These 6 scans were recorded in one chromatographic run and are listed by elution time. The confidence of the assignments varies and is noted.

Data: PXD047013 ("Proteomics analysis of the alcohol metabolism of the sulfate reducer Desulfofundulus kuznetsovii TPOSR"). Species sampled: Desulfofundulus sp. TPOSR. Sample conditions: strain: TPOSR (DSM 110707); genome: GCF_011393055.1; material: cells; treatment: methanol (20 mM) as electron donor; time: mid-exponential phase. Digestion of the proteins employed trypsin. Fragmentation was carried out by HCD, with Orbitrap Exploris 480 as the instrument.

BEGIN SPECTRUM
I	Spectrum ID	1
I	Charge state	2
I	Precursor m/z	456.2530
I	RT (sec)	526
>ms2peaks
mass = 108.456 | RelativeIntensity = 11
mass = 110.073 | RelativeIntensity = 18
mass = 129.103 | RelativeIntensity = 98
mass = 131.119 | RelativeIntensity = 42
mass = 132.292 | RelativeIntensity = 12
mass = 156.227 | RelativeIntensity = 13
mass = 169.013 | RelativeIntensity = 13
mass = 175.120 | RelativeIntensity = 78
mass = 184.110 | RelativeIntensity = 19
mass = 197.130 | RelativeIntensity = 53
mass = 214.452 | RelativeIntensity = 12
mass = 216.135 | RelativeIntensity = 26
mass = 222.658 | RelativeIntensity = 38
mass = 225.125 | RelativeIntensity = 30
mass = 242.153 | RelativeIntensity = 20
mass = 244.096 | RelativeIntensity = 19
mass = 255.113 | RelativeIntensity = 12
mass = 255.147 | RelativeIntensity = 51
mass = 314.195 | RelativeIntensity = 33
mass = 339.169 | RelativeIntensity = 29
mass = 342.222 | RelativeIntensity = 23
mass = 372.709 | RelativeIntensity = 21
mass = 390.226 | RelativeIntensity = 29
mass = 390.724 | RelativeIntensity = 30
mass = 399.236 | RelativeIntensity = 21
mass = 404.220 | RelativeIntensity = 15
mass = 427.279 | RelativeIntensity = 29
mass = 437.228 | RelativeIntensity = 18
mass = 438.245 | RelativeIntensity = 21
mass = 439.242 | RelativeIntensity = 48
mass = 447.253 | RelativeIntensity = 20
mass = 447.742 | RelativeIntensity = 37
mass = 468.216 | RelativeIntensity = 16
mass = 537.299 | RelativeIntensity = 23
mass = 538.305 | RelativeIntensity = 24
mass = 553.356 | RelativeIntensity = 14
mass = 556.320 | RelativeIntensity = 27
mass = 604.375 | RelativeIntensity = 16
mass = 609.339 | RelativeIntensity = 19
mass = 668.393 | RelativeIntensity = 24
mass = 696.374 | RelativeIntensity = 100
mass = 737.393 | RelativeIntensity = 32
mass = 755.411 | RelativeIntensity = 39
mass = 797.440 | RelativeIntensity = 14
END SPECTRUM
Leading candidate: no confident match

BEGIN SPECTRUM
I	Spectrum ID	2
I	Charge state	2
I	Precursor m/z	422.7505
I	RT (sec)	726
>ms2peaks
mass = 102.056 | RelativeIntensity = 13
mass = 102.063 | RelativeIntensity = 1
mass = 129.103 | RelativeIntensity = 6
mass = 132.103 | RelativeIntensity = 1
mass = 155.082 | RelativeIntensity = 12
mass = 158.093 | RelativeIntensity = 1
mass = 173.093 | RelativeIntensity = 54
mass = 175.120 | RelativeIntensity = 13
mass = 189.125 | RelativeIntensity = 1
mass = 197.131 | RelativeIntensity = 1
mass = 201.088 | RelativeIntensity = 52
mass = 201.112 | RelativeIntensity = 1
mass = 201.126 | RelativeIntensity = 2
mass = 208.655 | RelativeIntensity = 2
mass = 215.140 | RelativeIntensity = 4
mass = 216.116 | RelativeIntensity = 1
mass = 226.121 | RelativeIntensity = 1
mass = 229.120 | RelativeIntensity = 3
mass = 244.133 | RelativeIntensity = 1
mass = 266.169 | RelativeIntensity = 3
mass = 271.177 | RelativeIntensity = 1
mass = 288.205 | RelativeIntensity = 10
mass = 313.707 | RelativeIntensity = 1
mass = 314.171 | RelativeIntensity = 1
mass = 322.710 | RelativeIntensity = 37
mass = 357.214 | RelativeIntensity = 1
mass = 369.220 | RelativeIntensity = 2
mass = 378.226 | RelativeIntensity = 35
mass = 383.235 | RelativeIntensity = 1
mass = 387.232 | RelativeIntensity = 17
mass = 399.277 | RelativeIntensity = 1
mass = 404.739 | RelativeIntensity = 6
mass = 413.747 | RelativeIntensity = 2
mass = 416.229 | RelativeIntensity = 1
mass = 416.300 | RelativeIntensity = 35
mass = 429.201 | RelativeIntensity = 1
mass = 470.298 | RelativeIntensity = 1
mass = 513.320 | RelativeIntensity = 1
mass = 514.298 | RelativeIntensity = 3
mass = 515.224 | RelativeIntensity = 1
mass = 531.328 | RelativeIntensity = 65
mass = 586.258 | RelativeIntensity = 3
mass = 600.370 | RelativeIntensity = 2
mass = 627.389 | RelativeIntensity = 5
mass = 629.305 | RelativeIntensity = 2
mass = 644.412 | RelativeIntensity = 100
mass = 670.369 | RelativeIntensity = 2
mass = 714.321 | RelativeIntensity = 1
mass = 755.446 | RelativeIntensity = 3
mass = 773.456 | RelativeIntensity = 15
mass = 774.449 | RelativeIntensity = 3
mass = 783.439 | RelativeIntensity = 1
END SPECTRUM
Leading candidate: AEEVLKR (0.30)
Identified fragments: 102.056 E immonium | 158.093 y1-NH3 | 173.093 a2 | 175.120 y1 | 201.088 b2 | 201.126 EV-CO internal | 229.120 EV internal | 313.707 y5-H2O^2+ | 322.710 y5^2+ | 378.226 y6-H2O^2+ | 387.232 y6^2+ | 399.277 y3-NH3 | 413.747 prec-H2O^2+ | 416.300 y3 | 429.201 b4 | 470.298 EVLK internal | 627.389 y5-NH3 | 644.412 y5 | 755.446 y6-H2O | 773.456 y6

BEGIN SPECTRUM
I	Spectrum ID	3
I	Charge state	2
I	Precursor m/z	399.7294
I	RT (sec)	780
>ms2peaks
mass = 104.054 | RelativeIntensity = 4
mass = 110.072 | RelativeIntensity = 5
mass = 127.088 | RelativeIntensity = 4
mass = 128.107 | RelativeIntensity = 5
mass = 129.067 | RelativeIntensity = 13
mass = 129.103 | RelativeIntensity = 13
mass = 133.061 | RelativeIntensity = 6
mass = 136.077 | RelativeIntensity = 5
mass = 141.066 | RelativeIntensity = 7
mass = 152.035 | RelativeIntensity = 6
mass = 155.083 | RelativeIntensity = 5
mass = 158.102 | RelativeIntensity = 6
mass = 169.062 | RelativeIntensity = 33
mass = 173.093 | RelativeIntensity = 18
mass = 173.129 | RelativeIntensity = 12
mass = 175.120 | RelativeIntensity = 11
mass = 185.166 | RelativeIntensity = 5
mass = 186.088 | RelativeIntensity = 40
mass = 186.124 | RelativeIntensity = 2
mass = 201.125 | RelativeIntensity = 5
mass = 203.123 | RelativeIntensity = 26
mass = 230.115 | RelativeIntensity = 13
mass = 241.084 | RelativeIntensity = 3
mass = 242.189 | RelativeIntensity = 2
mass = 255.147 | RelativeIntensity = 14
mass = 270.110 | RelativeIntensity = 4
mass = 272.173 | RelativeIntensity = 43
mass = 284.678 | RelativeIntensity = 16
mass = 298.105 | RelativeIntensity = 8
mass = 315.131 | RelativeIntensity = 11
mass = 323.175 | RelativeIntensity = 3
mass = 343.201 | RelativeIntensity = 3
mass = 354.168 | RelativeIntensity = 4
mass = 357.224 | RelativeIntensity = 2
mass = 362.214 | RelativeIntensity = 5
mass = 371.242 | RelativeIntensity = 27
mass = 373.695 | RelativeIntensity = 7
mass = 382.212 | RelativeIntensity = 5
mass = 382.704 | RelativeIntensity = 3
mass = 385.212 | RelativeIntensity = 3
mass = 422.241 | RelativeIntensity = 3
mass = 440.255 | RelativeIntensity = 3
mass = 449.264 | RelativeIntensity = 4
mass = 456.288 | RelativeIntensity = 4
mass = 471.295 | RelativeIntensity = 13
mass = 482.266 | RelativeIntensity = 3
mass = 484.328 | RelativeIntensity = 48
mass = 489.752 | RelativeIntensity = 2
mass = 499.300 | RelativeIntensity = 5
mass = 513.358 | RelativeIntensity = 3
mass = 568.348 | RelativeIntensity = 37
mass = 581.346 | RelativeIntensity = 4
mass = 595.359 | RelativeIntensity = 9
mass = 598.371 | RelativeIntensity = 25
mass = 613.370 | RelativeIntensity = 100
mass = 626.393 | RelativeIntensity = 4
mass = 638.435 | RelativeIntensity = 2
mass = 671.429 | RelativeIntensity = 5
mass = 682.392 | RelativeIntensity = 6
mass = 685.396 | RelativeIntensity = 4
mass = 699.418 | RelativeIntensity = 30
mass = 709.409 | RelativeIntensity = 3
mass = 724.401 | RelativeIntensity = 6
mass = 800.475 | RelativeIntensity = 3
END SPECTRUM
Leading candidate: unidentified

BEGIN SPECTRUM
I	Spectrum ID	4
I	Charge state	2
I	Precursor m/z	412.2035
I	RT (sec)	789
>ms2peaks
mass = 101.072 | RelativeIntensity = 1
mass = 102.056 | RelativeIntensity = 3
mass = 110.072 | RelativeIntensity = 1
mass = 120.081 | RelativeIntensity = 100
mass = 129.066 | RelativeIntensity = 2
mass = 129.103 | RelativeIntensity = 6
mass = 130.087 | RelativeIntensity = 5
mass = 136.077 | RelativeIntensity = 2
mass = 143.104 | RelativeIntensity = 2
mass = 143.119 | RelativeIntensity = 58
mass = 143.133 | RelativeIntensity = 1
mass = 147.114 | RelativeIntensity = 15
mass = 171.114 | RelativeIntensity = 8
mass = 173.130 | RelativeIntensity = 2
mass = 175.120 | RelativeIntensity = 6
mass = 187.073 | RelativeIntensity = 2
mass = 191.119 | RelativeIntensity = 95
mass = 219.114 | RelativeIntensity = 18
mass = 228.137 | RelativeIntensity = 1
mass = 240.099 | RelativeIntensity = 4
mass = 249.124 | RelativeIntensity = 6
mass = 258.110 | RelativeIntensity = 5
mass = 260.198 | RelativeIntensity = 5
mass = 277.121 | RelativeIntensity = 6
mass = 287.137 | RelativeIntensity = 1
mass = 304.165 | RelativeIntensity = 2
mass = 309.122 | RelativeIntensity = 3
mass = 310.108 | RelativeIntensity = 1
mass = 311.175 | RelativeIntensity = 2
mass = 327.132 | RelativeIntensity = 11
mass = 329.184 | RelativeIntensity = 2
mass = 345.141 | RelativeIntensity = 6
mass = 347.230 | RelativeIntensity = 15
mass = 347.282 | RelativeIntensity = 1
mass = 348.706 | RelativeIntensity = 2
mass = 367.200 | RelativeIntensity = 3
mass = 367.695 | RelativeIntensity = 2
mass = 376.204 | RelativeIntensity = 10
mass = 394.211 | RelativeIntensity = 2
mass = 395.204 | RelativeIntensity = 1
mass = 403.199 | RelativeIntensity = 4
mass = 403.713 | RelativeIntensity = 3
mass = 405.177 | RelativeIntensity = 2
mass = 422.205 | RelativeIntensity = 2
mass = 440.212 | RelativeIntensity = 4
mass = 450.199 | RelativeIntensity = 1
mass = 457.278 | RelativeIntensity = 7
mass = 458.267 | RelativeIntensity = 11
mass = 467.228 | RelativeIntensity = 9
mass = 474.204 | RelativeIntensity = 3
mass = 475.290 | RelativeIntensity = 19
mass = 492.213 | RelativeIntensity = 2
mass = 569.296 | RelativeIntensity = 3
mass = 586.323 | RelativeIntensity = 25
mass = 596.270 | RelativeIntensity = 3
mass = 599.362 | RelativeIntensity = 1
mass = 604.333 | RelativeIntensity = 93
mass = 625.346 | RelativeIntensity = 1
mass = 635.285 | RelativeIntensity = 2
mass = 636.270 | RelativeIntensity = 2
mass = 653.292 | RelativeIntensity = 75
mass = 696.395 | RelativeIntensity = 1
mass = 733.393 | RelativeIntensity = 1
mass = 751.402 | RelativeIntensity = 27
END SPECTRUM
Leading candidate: GIGEYER (0.70)
Identified fragments: 102.056 E immonium | 136.077 Y immonium | 143.119 a2 | 171.114 b2 | 175.120 y1 | 228.137 b3 | 287.137 y2-NH3 | 304.165 y2 | 403.199 prec-H2O^2+ | 450.199 y3-NH3 | 467.228 y3 | 596.270 y4 | 635.285 y5-H2O | 636.270 y5-NH3 | 653.292 y5
Probably mixed in: AFEQSIK, charge 2, m/z 411.72; its peaks: 147.114 y1 | 219.114 b2 | 260.198 y2 | 347.230 y3 | 475.290 y4 | 604.333 y5 | 751.402 y6

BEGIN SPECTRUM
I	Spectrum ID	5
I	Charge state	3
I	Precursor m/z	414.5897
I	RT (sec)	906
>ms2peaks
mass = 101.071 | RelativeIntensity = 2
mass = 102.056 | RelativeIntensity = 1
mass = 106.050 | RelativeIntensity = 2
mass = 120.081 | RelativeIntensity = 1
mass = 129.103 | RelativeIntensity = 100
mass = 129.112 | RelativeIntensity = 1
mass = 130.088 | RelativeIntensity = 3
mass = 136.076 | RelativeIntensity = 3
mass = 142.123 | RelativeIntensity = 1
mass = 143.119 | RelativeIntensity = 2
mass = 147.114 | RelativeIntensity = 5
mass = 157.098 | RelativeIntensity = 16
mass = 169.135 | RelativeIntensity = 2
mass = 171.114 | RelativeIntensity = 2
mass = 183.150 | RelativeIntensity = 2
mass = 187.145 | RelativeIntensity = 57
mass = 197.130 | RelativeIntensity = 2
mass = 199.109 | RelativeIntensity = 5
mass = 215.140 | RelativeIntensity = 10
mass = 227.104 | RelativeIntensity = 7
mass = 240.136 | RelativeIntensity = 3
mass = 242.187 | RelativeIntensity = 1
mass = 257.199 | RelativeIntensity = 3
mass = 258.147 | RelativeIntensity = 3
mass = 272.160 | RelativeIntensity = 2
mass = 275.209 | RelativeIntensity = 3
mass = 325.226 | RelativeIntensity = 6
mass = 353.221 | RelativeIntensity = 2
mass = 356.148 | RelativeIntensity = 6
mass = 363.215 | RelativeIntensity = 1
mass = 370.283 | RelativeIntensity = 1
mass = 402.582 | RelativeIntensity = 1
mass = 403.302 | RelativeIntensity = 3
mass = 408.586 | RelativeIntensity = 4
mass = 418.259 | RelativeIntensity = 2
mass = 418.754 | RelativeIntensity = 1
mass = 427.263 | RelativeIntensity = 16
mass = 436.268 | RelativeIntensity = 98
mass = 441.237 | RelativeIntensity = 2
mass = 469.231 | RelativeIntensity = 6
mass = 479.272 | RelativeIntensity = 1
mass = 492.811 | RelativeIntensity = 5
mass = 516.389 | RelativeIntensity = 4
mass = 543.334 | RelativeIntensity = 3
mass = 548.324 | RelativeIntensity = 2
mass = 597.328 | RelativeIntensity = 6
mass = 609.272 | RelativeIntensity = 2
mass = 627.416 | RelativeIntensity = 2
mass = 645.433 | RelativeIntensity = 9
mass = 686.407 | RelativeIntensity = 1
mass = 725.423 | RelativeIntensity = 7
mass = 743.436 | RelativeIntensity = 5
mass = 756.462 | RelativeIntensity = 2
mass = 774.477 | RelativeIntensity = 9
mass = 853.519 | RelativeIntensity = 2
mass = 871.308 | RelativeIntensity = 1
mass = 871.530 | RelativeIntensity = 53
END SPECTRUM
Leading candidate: KLEPGTVEKIK (0.85)
Explained intensity: 65% | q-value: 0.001
Identified fragments: 102.056 E immonium | 129.103 y1-H2O | 130.088 y1-NH3 | 147.114 y1 | 199.109 EP-CO internal | 227.104 EP internal | 240.136 EK-H2O internal | 242.187 b2 | 258.147 EK internal | 353.221 b3-H2O | 363.215 b7^2+ | 370.283 y3-H2O | 408.586 prec-H2O^3+ | 427.263 y8-H2O^2+ | 436.268 y8^2+ | 548.324 b10^2+ | 725.423 b7 | 756.462 y7-H2O | 774.477 y7 | 853.519 y8-H2O | 871.530 y8

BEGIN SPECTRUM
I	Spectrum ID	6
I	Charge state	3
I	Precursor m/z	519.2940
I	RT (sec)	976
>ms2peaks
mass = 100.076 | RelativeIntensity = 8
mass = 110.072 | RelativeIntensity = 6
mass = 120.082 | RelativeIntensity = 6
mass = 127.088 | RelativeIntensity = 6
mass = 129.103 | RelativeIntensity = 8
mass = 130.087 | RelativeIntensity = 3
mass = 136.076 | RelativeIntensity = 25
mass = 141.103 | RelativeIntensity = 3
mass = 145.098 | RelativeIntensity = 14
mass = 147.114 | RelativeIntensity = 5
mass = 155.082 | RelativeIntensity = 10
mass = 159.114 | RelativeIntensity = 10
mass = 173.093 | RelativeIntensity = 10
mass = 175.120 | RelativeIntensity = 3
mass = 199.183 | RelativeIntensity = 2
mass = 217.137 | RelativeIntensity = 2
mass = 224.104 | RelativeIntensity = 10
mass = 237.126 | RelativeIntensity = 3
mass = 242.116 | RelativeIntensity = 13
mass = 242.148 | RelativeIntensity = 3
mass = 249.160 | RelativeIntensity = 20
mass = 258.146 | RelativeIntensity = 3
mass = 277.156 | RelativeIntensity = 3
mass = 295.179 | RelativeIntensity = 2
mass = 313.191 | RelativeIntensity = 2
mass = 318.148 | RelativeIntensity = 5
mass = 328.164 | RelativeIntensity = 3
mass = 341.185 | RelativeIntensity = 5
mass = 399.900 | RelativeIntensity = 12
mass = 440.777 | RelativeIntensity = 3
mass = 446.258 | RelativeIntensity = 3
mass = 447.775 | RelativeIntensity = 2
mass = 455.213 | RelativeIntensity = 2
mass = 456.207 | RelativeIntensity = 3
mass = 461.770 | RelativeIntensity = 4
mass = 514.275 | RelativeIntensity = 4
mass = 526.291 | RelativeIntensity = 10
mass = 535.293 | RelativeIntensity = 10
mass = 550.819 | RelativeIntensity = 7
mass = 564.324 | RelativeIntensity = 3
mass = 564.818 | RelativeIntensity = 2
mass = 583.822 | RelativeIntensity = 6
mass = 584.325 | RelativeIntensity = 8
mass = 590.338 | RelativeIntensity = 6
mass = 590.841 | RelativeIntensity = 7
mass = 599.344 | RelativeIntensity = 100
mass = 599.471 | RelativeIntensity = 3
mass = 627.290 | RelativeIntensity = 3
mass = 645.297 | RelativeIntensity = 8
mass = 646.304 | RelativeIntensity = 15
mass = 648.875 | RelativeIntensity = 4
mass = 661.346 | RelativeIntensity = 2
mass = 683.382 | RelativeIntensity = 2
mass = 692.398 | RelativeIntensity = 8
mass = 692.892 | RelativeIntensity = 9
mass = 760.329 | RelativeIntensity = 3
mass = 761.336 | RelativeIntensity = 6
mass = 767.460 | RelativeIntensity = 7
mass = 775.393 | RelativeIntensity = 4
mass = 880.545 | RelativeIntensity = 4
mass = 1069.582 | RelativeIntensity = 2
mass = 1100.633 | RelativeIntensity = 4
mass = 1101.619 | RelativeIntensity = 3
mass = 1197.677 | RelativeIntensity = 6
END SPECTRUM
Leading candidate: no reliable match